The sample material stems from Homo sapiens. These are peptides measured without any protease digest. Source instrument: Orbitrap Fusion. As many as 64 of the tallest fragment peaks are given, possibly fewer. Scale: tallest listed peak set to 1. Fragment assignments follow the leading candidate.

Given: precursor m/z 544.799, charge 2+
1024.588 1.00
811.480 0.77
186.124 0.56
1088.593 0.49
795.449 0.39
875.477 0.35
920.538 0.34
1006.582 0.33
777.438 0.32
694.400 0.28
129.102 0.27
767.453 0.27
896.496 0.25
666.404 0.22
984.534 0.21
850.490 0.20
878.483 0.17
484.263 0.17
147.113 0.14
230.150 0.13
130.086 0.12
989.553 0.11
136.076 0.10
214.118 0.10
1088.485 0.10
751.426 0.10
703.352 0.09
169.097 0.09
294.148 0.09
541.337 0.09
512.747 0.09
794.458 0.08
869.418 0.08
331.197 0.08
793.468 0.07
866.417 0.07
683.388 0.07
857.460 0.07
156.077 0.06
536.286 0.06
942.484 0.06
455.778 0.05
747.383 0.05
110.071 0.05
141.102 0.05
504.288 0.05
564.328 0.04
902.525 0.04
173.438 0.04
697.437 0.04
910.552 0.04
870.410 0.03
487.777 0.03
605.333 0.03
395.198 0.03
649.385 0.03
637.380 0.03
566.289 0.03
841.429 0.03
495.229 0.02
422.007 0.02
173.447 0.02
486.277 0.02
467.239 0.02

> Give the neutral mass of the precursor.
1087.583 Da, which is the difference m/z − 1.00728 multiplied by 2.

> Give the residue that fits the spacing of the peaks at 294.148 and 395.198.
Taking the difference yields 101.050, in agreement with threonine (T), residue mass 101.048.

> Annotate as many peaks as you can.
147.113 -> y1 +K | 294.148 -> y2 +M(+15.99) | 395.198 -> y3 +T | 605.333 -> y5 +PL | 875.477 -> y7 +NR | 487.777 -> y8(2+) +V | 214.118 -> b2 +NV | 484.263 -> b4 +NR | 694.400 -> b6 +PL | 795.449 -> b7 +T | 942.484 -> b8 +M(+15.99) | 129.102 -> y1-H2O | 130.086 -> y1-NH3 | 230.150 -> y2-CH4SO | 331.197 -> y3-CH4SO | 541.337 -> y5-CH4SO | 697.437 -> y6-CH4SO | 811.480 -> y7-CH4SO | 857.460 -> y7-H2O | 910.552 -> y8-CH4SO | 455.778 -> y8-CH4SO(2+) | 467.239 -> b4-NH3 | 777.438 -> b7-H2O | 878.483 -> b8-CH4SO | 186.124 -> a2 | 666.404 -> a6 | 767.453 -> a7 | 536.286 -> precursor-NH3(2+) | 1088.593 -> precursor

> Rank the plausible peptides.
NVNRPLTM(+15.99)K
Certainty: confident
Other possibilities: none

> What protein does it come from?
Endothelial transcription factor GATA-2 (GATA2, P23769), residues 381 to 389.

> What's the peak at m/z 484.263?
Peak at m/z 484.263, assigned b4: the first 4 residues (NVNR), charge 1+.

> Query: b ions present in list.
b2, b4, b6, b7 and b8.